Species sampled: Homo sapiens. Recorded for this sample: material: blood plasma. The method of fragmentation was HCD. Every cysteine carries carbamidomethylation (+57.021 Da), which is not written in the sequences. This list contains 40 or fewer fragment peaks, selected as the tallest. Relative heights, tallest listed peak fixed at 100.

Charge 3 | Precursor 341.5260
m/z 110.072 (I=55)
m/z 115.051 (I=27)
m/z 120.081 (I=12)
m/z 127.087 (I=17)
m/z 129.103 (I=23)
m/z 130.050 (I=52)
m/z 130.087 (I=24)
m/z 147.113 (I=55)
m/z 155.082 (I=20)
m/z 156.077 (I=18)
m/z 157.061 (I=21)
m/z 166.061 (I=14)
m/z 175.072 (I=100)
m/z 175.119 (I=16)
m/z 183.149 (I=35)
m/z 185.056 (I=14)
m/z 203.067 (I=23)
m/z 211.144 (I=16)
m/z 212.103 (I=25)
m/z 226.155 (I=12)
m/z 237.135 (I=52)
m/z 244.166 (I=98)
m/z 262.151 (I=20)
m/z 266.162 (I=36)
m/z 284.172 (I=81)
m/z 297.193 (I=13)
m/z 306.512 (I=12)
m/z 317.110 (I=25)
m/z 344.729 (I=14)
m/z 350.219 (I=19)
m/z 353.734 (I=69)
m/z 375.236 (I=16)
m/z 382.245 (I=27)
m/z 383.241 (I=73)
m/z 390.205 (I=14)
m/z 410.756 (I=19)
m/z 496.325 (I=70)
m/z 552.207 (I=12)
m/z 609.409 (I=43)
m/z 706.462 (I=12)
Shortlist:
1. DSGGPLIVHK | 0.99
PTMs: none
Chemical formula: C45H75N13O14
Calculated mass: 1021.5556 Da
Error: +0.5 ppm
Intensity explained: 74%
Bonds covered: 8 of 9
Protein match: Complement factor B (CFB, P00751)
Species: Homo sapiens
Residues whose order the peaks leave open: D1-S2
Interpreted peaks:
110.07 immonium H
115.05 int. GG
127.09 int. GP-CO
129.10 y1-H2O
130.09 y1-NH3
147.11 y1
155.08 int. GP
175.07 a2
183.15 int. PL-CO
185.06 b2-H2O
203.07 b2
211.14 int. PL
212.10 int. GGP
237.14 int. VH
266.16 y2-H2O
284.17 y2
317.11 b4
350.22 int. IVH
353.73 y6²⁺
382.25 y7²⁺
383.24 y3
410.76 y8²⁺
496.33 y4
609.41 y5
706.46 y6